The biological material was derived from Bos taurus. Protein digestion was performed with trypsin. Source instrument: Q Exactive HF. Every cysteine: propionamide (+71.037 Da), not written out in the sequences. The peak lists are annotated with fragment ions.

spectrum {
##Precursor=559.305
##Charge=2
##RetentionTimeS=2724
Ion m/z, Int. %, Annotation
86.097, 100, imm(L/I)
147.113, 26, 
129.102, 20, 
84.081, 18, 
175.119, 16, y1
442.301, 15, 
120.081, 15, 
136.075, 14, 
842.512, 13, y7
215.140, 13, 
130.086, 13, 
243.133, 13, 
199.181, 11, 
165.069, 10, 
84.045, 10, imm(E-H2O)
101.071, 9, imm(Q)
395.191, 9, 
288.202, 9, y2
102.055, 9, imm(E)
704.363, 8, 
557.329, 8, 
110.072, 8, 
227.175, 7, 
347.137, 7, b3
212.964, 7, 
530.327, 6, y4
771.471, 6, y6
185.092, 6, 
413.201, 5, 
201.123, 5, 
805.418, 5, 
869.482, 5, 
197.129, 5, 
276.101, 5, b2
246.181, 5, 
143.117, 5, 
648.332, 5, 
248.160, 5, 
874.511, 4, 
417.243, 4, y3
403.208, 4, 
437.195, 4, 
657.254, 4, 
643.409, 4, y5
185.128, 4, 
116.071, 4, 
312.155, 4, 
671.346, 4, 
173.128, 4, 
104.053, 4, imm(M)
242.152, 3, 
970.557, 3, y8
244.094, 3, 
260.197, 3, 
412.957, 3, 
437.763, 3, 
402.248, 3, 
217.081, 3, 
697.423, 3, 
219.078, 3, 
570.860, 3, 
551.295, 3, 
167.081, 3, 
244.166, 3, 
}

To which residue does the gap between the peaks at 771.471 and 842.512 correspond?
Between the peaks lies a gap of 71.041, matching alanine (A), for which the residue mass is 71.037.

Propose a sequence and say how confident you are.
M[Oxidation]QAQLLELR - 0.99

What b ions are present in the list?
b2 and b3.

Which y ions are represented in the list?
y1, y2, y3, y4, y5, y6, y7 and y8.